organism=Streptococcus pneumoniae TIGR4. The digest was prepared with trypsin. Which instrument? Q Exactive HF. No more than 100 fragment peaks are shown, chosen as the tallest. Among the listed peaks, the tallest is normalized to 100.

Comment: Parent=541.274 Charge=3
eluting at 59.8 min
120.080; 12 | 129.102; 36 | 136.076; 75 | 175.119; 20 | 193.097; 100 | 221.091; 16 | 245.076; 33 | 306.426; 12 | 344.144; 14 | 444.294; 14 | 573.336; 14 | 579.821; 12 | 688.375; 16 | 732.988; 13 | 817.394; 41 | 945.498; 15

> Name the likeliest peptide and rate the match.
GYDEVLKEDEAVVR
Confidence in the match: 0.99

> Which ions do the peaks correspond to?
a_2 = 193.097, imm Y = 136.076, y_7 = 817.394, int DE = 245.076, y_1 = 175.119, b_2 = 221.091, y_8 = 945.498, int DEV = 344.144, y_5 = 573.336, y_4 = 444.294

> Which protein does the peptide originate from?
Endolytic murein transglycosylase (mltG, Q8CYJ8), residues 26 to 39.

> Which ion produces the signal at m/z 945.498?
The signal at m/z 945.498 is annotated y_8: the last 8 residues (KEDEAVVR), charge 1+.

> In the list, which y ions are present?
y1, y4, y5, y7 and y8.